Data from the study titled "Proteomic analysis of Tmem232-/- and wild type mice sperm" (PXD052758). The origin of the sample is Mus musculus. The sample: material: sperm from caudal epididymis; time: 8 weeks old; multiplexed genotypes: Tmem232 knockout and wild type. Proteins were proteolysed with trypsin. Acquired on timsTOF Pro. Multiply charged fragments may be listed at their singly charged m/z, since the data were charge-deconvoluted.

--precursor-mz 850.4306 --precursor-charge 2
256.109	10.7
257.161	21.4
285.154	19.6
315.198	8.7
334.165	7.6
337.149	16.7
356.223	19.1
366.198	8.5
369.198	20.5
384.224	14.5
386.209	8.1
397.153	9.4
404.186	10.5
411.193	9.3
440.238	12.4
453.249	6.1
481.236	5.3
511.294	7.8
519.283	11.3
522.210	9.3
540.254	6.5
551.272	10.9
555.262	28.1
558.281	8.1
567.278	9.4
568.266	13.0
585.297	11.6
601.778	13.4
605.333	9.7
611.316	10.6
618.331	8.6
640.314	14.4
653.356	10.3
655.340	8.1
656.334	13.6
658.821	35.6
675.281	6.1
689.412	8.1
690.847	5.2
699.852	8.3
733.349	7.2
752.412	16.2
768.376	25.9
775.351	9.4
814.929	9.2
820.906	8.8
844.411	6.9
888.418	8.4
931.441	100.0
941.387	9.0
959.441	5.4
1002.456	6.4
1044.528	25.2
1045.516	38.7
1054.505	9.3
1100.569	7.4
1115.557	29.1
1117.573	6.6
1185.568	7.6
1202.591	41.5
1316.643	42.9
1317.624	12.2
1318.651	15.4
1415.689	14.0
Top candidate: AGGVVNSALYNVDAGHR
Match probability: 0.99
Monoisotopic mass: 1698.8438 Da
Precursor error: +1.7 ppm
Intensity explained: 52%
Bonds covered: 10 of 16
Organism: Mus musculus
Measured neutral mass: 1698.847 Da
Specificity: one end was not made by the enzyme
Peaks accounted for:
ion	m/z
y8	931.441
y12	1316.643
y11	1202.591
y12++	658.821
y10	1115.557
y5	555.262
y7	768.376
y9	1044.528
a4	257.161
y3	369.198
b4	285.154
b5	384.224
y13	1415.689
b8	656.334
b7-NH3	568.266
y4	440.238
b7	585.297
y10++	558.281
y11-NH3	1185.568
b6-NH3	481.236